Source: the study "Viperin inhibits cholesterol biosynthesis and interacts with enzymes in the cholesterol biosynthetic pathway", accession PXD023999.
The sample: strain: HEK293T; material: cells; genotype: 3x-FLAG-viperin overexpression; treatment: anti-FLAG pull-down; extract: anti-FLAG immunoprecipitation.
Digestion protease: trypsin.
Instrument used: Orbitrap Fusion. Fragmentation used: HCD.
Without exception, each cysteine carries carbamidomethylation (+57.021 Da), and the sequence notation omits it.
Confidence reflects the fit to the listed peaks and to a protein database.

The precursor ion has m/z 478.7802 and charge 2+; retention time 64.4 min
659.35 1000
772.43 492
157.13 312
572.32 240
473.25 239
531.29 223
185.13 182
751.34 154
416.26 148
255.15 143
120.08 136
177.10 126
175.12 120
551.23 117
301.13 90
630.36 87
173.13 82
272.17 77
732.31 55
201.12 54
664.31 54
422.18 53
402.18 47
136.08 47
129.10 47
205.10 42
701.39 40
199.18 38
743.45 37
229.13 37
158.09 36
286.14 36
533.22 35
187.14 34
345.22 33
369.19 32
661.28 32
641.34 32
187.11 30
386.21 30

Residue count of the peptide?
9 amino acid residues.

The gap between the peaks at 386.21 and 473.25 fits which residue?
A gap of 87.04 fits serine (S), residue mass 87.03.

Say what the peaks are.
y1 = 175.12, y2 = 272.17, y3 = 386.21, y4 = 473.25, y5 = 572.32, y6 = 659.35, y7 = 772.43, b2 = 185.13, y1-NH3 = 158.09, y2-NH3 = 255.15, y3-NH3 = 369.19, y6-H2O = 641.34, a2 = 157.13, int(IS-CO) = 173.13, int(SV) = 187.11, int(IS) = 201.12

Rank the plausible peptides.
#1 ALISVSNPR | firm